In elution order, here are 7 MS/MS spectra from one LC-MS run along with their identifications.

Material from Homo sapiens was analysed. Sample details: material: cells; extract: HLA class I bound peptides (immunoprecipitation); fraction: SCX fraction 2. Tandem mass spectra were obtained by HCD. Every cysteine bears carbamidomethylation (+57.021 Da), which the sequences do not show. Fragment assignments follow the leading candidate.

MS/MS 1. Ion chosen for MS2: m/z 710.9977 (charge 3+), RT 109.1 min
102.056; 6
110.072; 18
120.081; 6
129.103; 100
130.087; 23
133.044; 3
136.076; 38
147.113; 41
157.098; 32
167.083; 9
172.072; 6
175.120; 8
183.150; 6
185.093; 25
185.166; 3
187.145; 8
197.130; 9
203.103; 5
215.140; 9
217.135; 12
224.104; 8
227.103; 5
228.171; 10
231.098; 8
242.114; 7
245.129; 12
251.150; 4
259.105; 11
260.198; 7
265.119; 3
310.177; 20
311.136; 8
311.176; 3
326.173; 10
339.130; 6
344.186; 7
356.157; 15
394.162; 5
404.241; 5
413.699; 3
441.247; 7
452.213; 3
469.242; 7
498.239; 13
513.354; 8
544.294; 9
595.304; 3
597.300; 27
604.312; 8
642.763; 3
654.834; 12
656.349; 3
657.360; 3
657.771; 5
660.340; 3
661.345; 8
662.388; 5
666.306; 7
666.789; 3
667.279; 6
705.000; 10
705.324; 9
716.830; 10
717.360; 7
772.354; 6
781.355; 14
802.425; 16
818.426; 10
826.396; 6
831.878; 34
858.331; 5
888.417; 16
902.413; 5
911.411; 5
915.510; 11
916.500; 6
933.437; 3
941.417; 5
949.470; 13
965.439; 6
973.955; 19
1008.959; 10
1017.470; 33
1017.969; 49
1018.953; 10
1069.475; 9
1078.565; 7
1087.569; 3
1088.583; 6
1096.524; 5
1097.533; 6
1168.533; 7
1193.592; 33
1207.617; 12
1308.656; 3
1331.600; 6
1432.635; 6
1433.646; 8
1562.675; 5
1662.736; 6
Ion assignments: 147.11 y1, 310.18 y2, 498.24 y4, 826.40 y7, 413.70 y7++, 941.42 y8, 1069.48 y9, 1168.53 y10, 1331.60 y11, 666.31 y11++, 716.83 y12++, 781.36 y13++, 1662.74 y14, 831.88 y14++, 888.42 y15++, 973.96 y17++, 1017.47 y18++, 185.09 b2, 242.11 b3, 356.16 b4, 469.24 b5, 911.41 b17++, 129.10 y1-H2O, 130.09 y1-NH3, 772.35 y13-H2O++, 965.44 y17-NH3++, 1008.96 y18-NH3++, 167.08 b2-H2O, 224.10 b3-H2O, 339.13 b4-NH3, 452.21 b5-NH3, 902.41 b17-H2O++, 157.10 a2, 441.25 a5, 705.00 prec-H2O+++, 705.32 prec-NH3+++, 172.07 internal-GN, 187.15 internal-LT-CO, 197.13 internal-LT-H2O, 203.10 internal-TE-CO, 215.14 internal-LT, 231.10 internal-TE, 259.11 internal-SGN, 265.12 internal-TY, 394.16 internal-ETY, 102.06 Imm-E, 136.08 Imm-Y, 1017.97 y18++ isotope
Proposed peptide: PSGNLTETYVQDRGDGMYK
Confidence in the match: secure, 99%
Order not shown by the fragments: R13-D15, G16-M17

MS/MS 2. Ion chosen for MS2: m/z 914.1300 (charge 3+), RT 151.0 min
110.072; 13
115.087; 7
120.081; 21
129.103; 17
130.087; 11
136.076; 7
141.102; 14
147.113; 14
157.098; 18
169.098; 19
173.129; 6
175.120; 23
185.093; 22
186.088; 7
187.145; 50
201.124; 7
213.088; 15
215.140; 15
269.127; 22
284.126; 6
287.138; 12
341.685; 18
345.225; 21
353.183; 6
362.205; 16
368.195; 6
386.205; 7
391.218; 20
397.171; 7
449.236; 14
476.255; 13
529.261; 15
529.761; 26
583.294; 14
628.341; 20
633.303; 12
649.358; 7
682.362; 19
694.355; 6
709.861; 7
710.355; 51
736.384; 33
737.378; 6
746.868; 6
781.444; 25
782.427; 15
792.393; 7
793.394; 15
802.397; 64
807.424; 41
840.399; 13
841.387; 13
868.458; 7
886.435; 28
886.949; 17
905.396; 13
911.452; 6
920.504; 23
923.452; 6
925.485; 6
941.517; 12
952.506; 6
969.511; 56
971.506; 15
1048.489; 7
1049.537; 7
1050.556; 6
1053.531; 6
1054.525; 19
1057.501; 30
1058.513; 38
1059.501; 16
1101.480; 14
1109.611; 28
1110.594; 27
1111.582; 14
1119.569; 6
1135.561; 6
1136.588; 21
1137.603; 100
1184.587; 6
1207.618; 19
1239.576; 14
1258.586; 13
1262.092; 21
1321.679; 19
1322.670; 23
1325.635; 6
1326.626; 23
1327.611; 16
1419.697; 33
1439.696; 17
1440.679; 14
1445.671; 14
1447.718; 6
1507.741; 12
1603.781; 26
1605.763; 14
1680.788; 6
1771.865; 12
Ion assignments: 147.11 y1, 362.21 y3, 449.24 y4, 649.36 y6, 736.38 y7, 807.42 y8, 920.50 y9, 1049.54 y10, 1136.59 y11, 1207.62 y12, 1419.70 y14, 710.36 y14++, 1603.78 y16, 802.40 y16++, 1771.87 y18, 886.44 y18++, 583.29 b5, 682.36 b6, 341.69 b6++, 781.44 b7, 391.22 b7++, 868.46 b8, 969.51 b9, 1137.60 b11, 1321.68 b13, 709.86 b14++, 129.10 y1-H2O, 130.09 y1-NH3, 793.39 y16-H2O++, 1184.59 y24-H2O++, 476.26 b9-H2O++, 1119.57 b11-H2O, 941.52 a9, 1109.61 a11, 141.10 internal-PA-CO, 157.10 internal-PS-CO, 169.10 internal-PA, 173.13 internal-SL-CO, 185.09 internal-PS, 201.12 internal-SL, 213.09 internal-PD, 284.13 internal-PDA, 353.18 internal-PAPS, 397.17 internal-PSPD
Proposed peptide: RTPNNVVSTPAPSPDASQ[Deamidated]LASSLSSQK
Confidence in the match: secure, 99%
Order not shown by the fragments: R1-N5, P10-A11, P12-S13, S22-L23, S25-Q26

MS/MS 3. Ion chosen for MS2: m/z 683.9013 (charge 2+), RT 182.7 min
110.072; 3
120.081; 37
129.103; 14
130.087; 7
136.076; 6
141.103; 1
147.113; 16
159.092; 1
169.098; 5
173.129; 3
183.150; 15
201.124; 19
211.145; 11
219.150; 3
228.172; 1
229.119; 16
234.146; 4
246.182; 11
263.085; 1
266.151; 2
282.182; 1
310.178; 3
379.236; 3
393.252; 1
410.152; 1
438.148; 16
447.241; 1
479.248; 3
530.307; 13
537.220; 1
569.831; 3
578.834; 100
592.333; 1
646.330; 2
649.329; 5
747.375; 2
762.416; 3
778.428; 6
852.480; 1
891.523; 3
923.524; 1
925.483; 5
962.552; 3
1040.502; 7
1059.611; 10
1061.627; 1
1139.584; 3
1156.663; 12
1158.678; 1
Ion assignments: 147.11 y1, 234.15 y2, 479.25 y5, 592.33 y6, 778.43 y8, 891.52 y9, 962.55 y10, 1059.61 y11, 530.31 y11++, 1156.66 y12, 578.83 y12++, 211.15 b2, 129.10 y1-H2O, 130.09 y1-NH3, 569.83 y12-H2O++, 183.15 a2, 141.10 internal-PA-CO, 169.10 internal-PA, 173.13 internal-LS-CO, 201.12 internal-LS, 266.15 internal-PPA, 282.18 internal-PAL, 379.24 internal-LPPA
Proposed peptide: PLPPALSVISSASK
Confidence in the match: secure, 99%
Order not shown by the fragments: P1-L2, S7-V8, S10-A12

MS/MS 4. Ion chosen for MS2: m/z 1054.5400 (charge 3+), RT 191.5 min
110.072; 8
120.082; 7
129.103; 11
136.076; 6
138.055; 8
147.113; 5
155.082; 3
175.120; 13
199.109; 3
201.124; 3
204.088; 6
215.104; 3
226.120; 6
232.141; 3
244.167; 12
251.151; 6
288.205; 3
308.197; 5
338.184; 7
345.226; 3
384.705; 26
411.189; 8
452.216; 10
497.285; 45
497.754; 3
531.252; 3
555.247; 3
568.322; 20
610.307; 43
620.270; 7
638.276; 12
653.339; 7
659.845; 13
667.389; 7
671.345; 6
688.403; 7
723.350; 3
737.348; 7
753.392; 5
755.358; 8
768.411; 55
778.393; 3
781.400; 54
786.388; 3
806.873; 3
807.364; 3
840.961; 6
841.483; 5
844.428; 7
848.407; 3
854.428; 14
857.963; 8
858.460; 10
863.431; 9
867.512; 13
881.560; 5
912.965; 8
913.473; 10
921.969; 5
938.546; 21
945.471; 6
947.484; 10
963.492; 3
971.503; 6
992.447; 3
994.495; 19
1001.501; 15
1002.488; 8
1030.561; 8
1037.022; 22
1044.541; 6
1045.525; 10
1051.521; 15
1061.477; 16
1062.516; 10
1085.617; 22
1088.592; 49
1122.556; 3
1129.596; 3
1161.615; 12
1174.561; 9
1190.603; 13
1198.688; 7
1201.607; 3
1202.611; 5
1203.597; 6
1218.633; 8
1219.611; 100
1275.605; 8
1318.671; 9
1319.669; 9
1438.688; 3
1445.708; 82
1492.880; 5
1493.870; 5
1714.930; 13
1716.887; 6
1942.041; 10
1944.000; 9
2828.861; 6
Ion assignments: 175.12 y1, 671.35 y6, 768.41 y7, 384.71 y7++, 994.50 y9, 497.75 y9++, 1051.52 y10, 1122.56 y11, 1219.61 y12, 610.31 y12++, 1318.67 y13, 659.85 y13++, 1037.02 y21++, 1190.60 y24++, 251.15 b2, 338.18 b3, 653.34 b6, 781.40 b7, 1088.59 b10, 778.39 b15++, 921.97 b18++, 1942.04 b19, 971.50 b19++, 1201.61 y12-H2O, 1319.67 y26-NH3++, 863.43 b17-H2O++, 912.97 b18-H2O++, 913.47 b18-NH3++, 155.08 internal-GP, 199.11 internal-PT, 201.12 internal-IS, 226.12 internal-QP, 308.20 internal-PPL, 411.19 internal-PPTD, 452.22 internal-PAGPE, 110.07 Imm-H, 120.08 Imm-F, 1202.61 y12-H2O isotope
Proposed peptide: HISPAFQPPLPPTDGSTVVPAGPEPPPQSSR picked at isotope +1
Confidence in the match: probable, 90%
Order not shown by the fragments: H1-I2, P4-F6, P8-L10, P11-G15, S16-V18, P23-E24, P26-S30

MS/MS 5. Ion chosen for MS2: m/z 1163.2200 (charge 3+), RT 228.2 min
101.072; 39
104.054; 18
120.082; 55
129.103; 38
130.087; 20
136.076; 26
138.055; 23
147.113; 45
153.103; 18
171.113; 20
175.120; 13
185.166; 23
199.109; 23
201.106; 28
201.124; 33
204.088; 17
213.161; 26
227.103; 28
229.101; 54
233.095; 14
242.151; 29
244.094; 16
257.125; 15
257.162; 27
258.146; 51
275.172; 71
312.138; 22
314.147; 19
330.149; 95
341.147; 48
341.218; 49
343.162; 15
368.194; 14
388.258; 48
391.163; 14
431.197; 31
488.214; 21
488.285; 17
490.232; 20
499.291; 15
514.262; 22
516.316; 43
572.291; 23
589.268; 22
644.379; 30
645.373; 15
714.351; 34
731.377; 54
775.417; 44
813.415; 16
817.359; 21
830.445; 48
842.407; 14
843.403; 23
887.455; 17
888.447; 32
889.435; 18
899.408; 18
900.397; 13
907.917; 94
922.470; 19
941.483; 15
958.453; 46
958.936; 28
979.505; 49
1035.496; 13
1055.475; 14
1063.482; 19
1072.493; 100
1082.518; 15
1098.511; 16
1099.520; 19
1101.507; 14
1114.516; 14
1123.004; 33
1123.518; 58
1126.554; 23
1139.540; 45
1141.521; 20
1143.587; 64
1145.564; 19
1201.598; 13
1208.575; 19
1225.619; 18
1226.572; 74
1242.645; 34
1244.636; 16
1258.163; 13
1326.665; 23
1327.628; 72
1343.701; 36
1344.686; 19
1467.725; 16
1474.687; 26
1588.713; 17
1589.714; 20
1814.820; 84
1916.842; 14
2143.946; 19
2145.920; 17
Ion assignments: 147.11 y1, 275.17 y2, 388.26 y3, 516.32 y4, 644.38 y5, 775.42 y6, 979.51 y8, 1139.54 y9, 1226.57 y10, 1327.63 y11, 1474.69 y12, 1588.71 y13, 1814.82 y15, 907.92 y15++, 958.45 y16++, 2143.95 y18, 1072.49 y18++, 1123.00 y19++, 213.16 b2, 341.22 b3, 488.29 b4, 731.38 b6, 830.45 b7, 887.46 b8, 1143.59 b11, 1242.65 b12, 1343.70 b13, 129.10 y1-H2O, 130.09 y1-NH3, 257.16 y2-H2O, 258.15 y2-NH3, 499.29 y4-NH3, 1208.58 y10-H2O, 899.41 y15-NH3++, 1063.48 y18-H2O++, 1114.52 y19-NH3++, 714.35 b6-NH3, 813.42 b7-NH3, 941.48 b9-NH3, 1126.55 b11-NH3, 1225.62 b12-NH3, 1326.67 b13-NH3, 185.17 a2, 171.11 internal-AV, 199.11 internal-TP, 201.11 internal-PM-CO, 201.12 internal-VT, 227.10 internal-PE, 229.10 internal-PM, 233.10 internal-MT, 242.15 internal-LQ, 244.09 internal-NE, 257.13 internal-QQ, 312.14 internal-TPM-H2O, 314.15 internal-GANA, 330.15 internal-TPM, 341.15 internal-PEN, 343.16 internal-NEV, 391.16 internal-FNE, 431.20 internal-TPMT, 488.21 internal-PENF, 490.23 internal-FNEV, 589.27 internal-PENFT, 101.07 Imm-Q, 104.05 Imm-M, 120.08 Imm-F, 1589.71 y13 isotope
Proposed peptide: VLQFNEVGANAVTPMTPENFTSCGFMQQIQK picked at isotope +1
Confidence in the match: probable, 90%
Order not shown by the fragments: V1-L2, N5-E6, A9-A11, P14-M15, P17-E18, G24-F25

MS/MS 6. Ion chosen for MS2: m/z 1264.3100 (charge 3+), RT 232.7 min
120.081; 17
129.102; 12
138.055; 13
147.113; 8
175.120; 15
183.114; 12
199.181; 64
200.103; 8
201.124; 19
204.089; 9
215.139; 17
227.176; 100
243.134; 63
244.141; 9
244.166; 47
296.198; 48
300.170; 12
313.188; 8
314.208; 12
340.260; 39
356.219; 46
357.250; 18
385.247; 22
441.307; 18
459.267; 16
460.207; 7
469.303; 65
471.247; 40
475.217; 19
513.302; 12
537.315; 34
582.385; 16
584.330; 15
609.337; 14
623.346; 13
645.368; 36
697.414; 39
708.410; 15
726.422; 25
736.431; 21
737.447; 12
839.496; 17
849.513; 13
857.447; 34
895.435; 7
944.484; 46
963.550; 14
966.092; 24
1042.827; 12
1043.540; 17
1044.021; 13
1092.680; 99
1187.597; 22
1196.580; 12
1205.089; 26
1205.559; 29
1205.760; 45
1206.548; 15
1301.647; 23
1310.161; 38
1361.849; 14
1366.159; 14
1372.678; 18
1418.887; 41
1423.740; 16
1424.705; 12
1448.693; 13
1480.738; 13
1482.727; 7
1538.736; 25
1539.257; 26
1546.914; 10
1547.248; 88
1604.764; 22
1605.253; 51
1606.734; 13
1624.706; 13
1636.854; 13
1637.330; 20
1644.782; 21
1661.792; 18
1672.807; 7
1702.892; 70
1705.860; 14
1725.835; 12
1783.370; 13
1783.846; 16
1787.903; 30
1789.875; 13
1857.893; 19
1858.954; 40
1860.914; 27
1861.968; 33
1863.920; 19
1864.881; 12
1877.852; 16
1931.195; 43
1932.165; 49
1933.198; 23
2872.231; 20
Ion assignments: 175.12 y1, 459.27 y5, 645.37 y7, 857.45 y9, 944.48 y10, 1043.54 y11, 1187.60 y13, 1301.65 y14, 1372.68 y15, 1644.78 y18, 1205.09 y25++, 1310.16 y27++, 1547.25 y31++, 1604.76 y32++, 1725.84 y34++, 227.18 b2, 340.26 b3, 469.30 b4, 582.39 b5, 697.41 b6, 1423.74 b27++, 1482.73 y16-H2O, 1196.58 y25-NH3++, 1366.16 y28-NH3++, 1538.74 y31-NH3++, 199.18 a2, 441.31 a4, 356.22 internal-ILE, 471.25 internal-LELD, 475.22 internal-PTFE, 120.08 Imm-F, 1605.25 y32++ isotope
Proposed peptide: LILELDPTFEPIPTHMNALGSQANGSVSPDSVGGGLR picked at isotope +1
Confidence in the match: probable, 90%
Order not shown by the fragments: P7-E10, P11-I12, P13-L19, G20-Q22, G25-S26, P29-D30, S31-V32, G33-L36

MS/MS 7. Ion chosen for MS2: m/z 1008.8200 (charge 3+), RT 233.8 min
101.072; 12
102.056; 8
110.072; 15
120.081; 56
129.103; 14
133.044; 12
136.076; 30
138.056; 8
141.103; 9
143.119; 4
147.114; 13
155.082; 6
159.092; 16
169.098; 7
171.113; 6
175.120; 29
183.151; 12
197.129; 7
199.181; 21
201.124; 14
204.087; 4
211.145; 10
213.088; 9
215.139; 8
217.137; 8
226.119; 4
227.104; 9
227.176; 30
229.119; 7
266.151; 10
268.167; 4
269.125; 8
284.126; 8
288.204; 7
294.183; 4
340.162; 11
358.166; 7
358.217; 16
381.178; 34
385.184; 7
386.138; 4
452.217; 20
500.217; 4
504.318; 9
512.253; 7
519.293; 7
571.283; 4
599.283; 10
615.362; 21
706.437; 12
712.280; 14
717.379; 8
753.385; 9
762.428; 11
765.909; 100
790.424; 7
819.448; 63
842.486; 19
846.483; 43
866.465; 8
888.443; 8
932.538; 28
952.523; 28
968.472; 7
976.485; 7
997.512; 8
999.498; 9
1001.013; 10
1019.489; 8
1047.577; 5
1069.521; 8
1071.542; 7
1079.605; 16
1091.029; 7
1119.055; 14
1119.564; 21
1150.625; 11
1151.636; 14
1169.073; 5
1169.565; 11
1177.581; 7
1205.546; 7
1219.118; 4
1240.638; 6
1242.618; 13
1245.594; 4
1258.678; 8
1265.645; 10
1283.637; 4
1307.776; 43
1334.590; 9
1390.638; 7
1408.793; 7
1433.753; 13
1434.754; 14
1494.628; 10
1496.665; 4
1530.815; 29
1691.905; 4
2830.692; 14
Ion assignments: 175.12 y1, 288.20 y2, 615.36 y6, 762.43 y7, 819.45 y8, 932.54 y9, 1079.61 y10, 1150.63 y11, 1433.75 y14, 717.38 y14++, 1530.82 y15, 765.91 y15++, 1019.49 y19++, 227.18 b2, 358.22 b3, 1334.59 b13, 1494.63 b14, 1390.64 y27-H2O++, 199.18 a2, 266.15 internal-PPA, 284.13 internal-PAD, 381.18 internal-PPAD, 452.22 internal-PPADA, 599.28 internal-PPADAF, 102.06 Imm-E, 120.08 Imm-F, 133.04 Imm-C(cam), 1151.64 y11 isotope, 1434.75 y14 isotope
Proposed peptide: IIMIGDGATDM[Oxidation]EACPPADAFIGFGGNVIR
Confidence in the match: secure, 98%
Order not shown by the fragments: I4-D10, M11-A13, P16-D18, G24-V27